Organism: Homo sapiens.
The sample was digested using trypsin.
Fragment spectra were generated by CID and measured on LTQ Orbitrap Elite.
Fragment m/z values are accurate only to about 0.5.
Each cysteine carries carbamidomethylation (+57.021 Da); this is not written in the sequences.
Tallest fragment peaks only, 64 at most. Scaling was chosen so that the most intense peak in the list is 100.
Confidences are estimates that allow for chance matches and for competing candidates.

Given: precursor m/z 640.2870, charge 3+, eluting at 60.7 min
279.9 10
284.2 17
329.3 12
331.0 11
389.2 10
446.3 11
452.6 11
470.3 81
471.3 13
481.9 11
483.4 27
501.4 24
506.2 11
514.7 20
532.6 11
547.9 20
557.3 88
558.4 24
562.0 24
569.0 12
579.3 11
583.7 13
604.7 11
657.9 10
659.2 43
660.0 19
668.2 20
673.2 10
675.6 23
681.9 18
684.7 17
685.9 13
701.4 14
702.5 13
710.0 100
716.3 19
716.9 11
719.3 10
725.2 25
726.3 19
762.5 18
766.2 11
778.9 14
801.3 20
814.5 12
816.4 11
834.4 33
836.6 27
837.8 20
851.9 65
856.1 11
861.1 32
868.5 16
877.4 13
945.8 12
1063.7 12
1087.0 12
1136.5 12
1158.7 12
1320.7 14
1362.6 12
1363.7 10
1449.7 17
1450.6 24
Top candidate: no confident match
Precursor neutral mass: 1917.839 Da